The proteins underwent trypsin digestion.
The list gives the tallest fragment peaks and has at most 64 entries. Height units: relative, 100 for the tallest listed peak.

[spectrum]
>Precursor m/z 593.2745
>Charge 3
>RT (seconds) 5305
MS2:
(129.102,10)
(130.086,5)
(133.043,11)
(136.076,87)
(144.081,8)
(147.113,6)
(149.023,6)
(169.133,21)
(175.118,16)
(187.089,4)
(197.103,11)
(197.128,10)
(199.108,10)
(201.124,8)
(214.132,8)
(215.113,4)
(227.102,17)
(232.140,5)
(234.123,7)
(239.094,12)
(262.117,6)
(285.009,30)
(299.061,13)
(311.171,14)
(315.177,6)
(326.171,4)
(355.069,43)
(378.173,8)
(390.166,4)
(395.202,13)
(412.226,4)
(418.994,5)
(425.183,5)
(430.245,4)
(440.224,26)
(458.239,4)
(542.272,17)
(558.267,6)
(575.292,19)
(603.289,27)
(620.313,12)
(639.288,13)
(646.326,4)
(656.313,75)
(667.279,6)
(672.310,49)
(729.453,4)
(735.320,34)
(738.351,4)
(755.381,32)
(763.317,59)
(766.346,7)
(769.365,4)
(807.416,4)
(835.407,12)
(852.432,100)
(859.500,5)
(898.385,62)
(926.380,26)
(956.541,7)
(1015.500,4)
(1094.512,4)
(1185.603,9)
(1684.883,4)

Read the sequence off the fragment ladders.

The precursor's neutral mass is 1776.802 Da, given m/z 593.2745 and charge 3+.

y ladder, read from the C-terminal end, beginning with water plus a proton (19.018):
y1 175.118: +156.100 = R
y2 232.140: +57.022 = G
y3 395.202: +163.062 = Y
y4 542.272: +147.070 = F
y5 656.313: +114.041 = N
y6 755.381: +99.068 = V
y7 852.432: +97.051 = P
y8 1015.500: +163.068 = Y
Taking the last y ion from MH+ leaves 762.31 = an unresolved gap

The b ladder begins at 1.007 (a proton) and is read from the N-terminus:
b2 214.132: +213.125 = possibly G + R, or N + V (order not shown)
b4 440.224: +226.092 = possibly E + P (order not shown)
b5 603.289: +163.065 = Y
b6 763.317: +160.028 = C(+57.02)
b7 926.380: +163.063 = Y

What the steps support is [213.125][226.092]YC(cam)YPVNFYGR; they leave the rest open.

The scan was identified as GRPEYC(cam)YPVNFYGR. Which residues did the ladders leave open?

Gap 213.125 -> GR (213.123)
Gap 226.092 -> PE (226.095)
The whole peptide comes to 1776.804 Da, against 1776.802 measured.

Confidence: 0.99
Peak assignments: 852.432 y7+ | 136.076 imm. Y | 656.313 y5+ | 898.385 a7+ | 763.317 b6+ | 735.320 a6+ | 755.381 y6+ | 603.289 b5+ | 440.224 b4+ | 926.380 b7+ | 169.133 internal-PV-CO | 575.292 a5+ | 227.102 internal-PE | 542.272 y4+ | 175.118 y1+ | 311.171 internal-PVN | 639.288 y5-NH3+ | 395.202 y3+ | 835.407 y7-NH3+ | 197.103 b2-NH3+ | 133.043 imm. C(cam) | 199.108 internal-PE-CO | 197.128 internal-PV | 378.173 y3-NH3+ | 214.132 b2+ | 234.123 internal-NF-CO | 262.117 internal-NF | 425.183 internal-NFY | 232.140 y2+ | 458.239 internal-PVNF | 390.166 internal-PEY | 738.351 y6-NH3+ | 215.113 y2-NH3+ | 1015.500 y8+ | 412.226 a4+